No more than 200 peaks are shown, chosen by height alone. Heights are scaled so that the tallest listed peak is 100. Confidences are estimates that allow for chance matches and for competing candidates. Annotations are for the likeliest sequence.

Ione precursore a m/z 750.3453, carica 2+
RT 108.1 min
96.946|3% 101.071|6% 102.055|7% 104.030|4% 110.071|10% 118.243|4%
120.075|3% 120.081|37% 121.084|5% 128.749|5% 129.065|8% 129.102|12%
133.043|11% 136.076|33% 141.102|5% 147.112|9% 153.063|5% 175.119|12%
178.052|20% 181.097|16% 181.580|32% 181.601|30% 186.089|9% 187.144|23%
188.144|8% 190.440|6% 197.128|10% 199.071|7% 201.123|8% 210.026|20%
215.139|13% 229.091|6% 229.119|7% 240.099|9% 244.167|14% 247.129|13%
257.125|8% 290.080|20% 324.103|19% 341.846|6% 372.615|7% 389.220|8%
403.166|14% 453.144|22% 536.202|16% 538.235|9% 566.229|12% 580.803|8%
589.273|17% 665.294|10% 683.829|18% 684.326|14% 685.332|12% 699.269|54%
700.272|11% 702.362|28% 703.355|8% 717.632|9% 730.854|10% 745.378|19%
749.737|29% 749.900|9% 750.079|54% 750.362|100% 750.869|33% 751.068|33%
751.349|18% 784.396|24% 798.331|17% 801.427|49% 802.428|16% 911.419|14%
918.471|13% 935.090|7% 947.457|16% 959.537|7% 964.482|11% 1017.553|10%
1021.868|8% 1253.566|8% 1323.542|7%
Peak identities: y2 +ID = 247.129, y4 +C[+57.0215]E = 536.202, y5 +Y = 699.269, y6 +V = 798.331, y7 +L = 911.419, b2 +AN = 186.089, b5 +QQF = 589.273, b6 +L = 702.362, b7 +V = 801.427, b8 +Y = 964.482, b10 +C[+57.0215]E = 1253.566, y2-H2O = 229.119, b7-NH3 = 784.396, b8-NH3 = 947.457, int. QFL = 389.220, int. C[+57.0215]EI = 403.166, int. YC[+57.0215]E = 453.144, int. YC[+57.0215]EI = 566.229, Q immonium = 101.071, E immonium = 102.055, F immonium = 120.081, C(cam) immonium = 133.043, Y immonium = 136.076, F immonium isotope = 121.084, y5 isotope = 700.272, b7 isotope = 802.428
Ranking:
  ANQQFLVYC[+57.0215]EID	confident
Formula: C66H98N16O22S; Theoretical neutral mass: 1498.6762 Da; Error: -0.1 ppm; Explained intensity: 37%; Bond coverage: 6 of 11; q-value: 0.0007; Specificity: one end was not made by the enzyme; Order not fixed by the main ion series: A1-N2, Q3-F5, C9-E10, I11-D12

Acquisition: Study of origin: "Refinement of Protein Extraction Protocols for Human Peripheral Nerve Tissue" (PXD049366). Sample origin: Homo sapiens. The proteins underwent trypsin digestion. Instrument used: Orbitrap Eclipse. Fragmentation used: HCD.